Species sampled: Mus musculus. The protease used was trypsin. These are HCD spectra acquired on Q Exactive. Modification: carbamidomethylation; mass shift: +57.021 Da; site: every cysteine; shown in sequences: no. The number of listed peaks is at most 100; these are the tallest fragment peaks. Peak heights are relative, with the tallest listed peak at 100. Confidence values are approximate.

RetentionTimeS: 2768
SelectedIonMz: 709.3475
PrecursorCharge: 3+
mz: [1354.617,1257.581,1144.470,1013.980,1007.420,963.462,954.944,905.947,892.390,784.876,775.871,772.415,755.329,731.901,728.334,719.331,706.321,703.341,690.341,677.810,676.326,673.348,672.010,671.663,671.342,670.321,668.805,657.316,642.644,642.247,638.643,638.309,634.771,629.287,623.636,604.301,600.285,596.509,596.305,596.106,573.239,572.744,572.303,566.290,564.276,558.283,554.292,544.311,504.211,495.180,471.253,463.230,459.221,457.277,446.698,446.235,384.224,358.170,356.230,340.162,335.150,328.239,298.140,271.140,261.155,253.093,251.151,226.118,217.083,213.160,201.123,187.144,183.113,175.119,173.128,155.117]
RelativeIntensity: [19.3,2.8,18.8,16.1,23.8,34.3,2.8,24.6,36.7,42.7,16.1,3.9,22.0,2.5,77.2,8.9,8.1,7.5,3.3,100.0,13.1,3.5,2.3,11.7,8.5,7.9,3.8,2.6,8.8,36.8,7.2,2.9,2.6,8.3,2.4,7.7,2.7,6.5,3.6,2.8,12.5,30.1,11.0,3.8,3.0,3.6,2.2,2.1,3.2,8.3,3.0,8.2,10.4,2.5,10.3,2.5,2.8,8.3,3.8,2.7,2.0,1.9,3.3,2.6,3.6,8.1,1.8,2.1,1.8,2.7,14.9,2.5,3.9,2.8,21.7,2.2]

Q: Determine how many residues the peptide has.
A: The peptide is 16 residues long.

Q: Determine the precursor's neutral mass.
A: 2125.021 Da, i.e. (m/z − 1.00728) × 3.

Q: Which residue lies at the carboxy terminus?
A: Residue: arginine (R).

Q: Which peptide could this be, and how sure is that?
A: {"VTDK(+114.04)LTPIHDHIFCCR": "99%"}

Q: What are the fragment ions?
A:
a2 173.128
y1 175.119
b2-H2O 183.113
b2 201.123
internal TD 217.083
internal IH 251.151
internal HD 253.093
b3-H2O 298.140
y2 335.150
internal K(+114.04)L 356.230
internal DK(+114.04) 358.170
y6++ 446.698
internal K(+114.04)LT 457.277
internal TDK(+114.04) 459.221
internal PIHD 463.230
internal DK(+114.04)L 471.253
y3 495.180
y7++ 504.211
b4 558.283
internal TDK(+114.04)L 572.303
y8++ 572.744
internal PIHDH 600.285
y13+++ 604.301
y9++ 629.287
y4 642.247
y14+++ 642.644
y10-H2O++ 668.805
y15+++ 676.326
y10++ 677.810
precursor-H2O+++ 703.341
y11-H2O++ 719.331
y11++ 728.334
y5 755.329
b6 772.415
y12-H2O++ 775.871
y12++ 784.876
y6 892.390
y13++ 905.947
y14-NH3++ 954.944
y14++ 963.462
y7 1007.420
y15++ 1013.980
y8 1144.470
y10 1354.617